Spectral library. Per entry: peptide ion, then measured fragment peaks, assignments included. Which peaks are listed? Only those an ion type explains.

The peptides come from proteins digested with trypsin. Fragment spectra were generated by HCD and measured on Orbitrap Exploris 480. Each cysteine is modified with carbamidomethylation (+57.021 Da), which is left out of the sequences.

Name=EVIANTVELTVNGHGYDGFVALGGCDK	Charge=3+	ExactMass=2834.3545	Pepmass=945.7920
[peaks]
120.081	113 imm(F)
129.102	150 y1-H2O
136.076	143 imm(Y)
147.113	170 y1
171.113	157 int(VA)
185.165	203 int(VI-CO)
201.123	999 a2
211.108	204 b2-H2O
213.160	137 int(VI)
216.098	126 int(NT)
229.118	967 b2
324.191	255 b3-H2O
342.203	238 b3
479.191	141 y4
536.213	501 y5
649.296	313 y6
720.333	430 y7
819.407	139 y8
833.870	128 y16++
883.403	128 y17++
933.924	135 y18++
990.465	169 y19++
1023.493	320 y10
1046.471	163 y20-NH3++
1054.989	310 y20++
1104.525	194 y21++
1138.528	126 y11
1155.054	145 y22++
1203.555	122 y23-NH3++
1212.066	147 y23++
1239.078	125 y24-NH3++
1247.587	200 y24++
1358.608	363 y13
1552.693	151 y15
1666.745	191 y16
Match confidence: high, 99%

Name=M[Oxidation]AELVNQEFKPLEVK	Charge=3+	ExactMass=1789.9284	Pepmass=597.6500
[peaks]
120.081	337 imm(F)
129.102	999 y1-H2O
130.086	417 y1-NH3
147.113	602 y1
155.082	172 b2-CH4SO
183.149	111 int(PL-CO)
191.085	534 a2
201.087	89 int(AE)
211.144	110 int(PL)
214.118	109 int(VN)
215.140	158 int(EL-CO)
219.080	391 b2
228.170	75 y2-H2O
243.107	121 int(NQ)
243.134	142 int(EL)
246.181	500 y2
284.124	161 b3-CH4SO
314.173	99 int(AEL)
340.188	222 int(PLE)
348.122	263 b3
372.150	116 int(NQE)
397.210	76 b4-CH4SO
439.257	97 int(PLEV)
461.203	81 b4
496.276	78 b5-CH4SO
550.807	84 y9-NH3++
576.321	121 p-CH4SO+++
585.362	618 y5
616.338	219 y10++
665.872	162 y11++
713.459	153 y6
722.414	115 y12++
860.525	241 y7
989.562	180 y8
1117.620	79 y9
1231.673	188 y10
Match confidence: high, 99%

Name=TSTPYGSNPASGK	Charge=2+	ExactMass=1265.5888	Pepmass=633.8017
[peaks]
129.102	111 y1-H2O
130.087	29 y1-NH3
136.076	95 imm(Y)
147.113	65 y1
161.092	120 a2
171.077	351 b2-H2O
171.113	67 int(TP-CO)
181.097	56 int(TP-H2O)
186.123	31 y2-H2O
189.087	119 b2
199.108	64 int(TP)
204.134	101 y2
233.128	308 int(PY-CO)
261.123	128 int(PY)
272.124	239 b3-H2O
291.167	158 y3
318.146	40 int(PYG)
440.712	37 y9++
441.251	38 y5-H2O
459.256	384 y5
480.235	35 y10-H2O++
489.238	968 y10++
519.220	57 int(PYGSN)
530.756	365 y11-H2O++
539.762	192 y11++
573.301	83 y6
660.334	112 y7
699.340	28 y8-H2O
717.353	792 y8
862.408	22 y9-H2O
880.416	589 y9
959.455	55 y10-H2O
960.444	47 y10-NH3
977.468	999 y10
1078.524	62 y11
Match confidence: high, 99%

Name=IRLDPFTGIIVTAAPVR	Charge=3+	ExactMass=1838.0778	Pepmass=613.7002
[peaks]
120.081	999 imm(F)
143.118	175 int(GI-CO)
159.076	42 int(TG)
169.134	49 int(PV-CO)
171.113	86 int(GI)
173.128	65 int(VT-CO)
175.119	179 y1
183.113	52 int(VT-H2O)
185.165	120 int(IV-CO)
197.128	54 int(PV)
199.180	77 int(II-CO)
201.124	97 int(VT)
213.160	61 int(IV)
227.176	43 int(II)
229.119	49 int(LD)
354.214	132 y3-NH3
371.240	134 y3
413.234	71 b7-H2O++
441.746	114 b8-H2O++
442.280	220 y4
450.748	77 b8++
498.303	222 b4
513.314	339 y5
595.357	56 b5
713.431	587 y7
742.422	62 b6
826.514	238 y8
843.476	48 b7
872.501	43 a8
900.493	568 b8
985.584	225 a9
1013.577	449 b9
1098.669	91 a10
1126.663	154 b10
Match confidence: high, 99%

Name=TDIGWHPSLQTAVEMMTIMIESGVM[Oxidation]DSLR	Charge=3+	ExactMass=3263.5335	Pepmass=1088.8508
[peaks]
159.092	261 imm(W)
175.119	417 y1
217.137	232 int(IM-CO)
229.118	232 int(DI)
245.131	259 int(IM)
375.236	421 y3
637.297	339 y5
645.318	357 b12-H2O++
654.324	406 b12++
703.857	305 b13++
704.358	392 b13++ isotope
710.323	294 b6
729.388	488 y7-CH4SO
736.370	197 y6
759.376	262 b14-H2O++
768.379	822 b14++
793.387	856 y7
816.424	557 y8-CH4SO
833.897	303 b15++
834.400	361 b15++ isotope
880.420	949 y8
940.939	421 b17-H2O++
941.441	675 b17-H2O++ isotope
945.465	667 y9-CH4SO
1009.461	931 y9
1058.547	596 y10-CH4SO
1122.549	935 y10
1135.555	294 b10
1189.589	813 y11-CH4SO
1236.598	256 b11
1253.586	999 y11
1307.643	447 b12
1366.672	298 y12
1406.709	592 b13
1467.725	295 y13
1535.751	630 b14
Match confidence: high, 99%

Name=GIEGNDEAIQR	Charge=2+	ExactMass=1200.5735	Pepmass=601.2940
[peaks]
143.118	999 a2
157.108	111 y1-H2O
158.092	81 y1-NH3
171.113	289 b2
175.119	652 y1
286.150	69 y2-NH3
303.177	187 y2
416.260	124 y3
487.300	240 y4
616.343	222 y5
731.366	179 y6
845.411	103 y7
885.408	124 y8-NH3
902.432	617 y8
1013.454	103 y9-H2O
1031.475	430 y9
1127.520	72 y10-NH3
Match confidence: high, 99%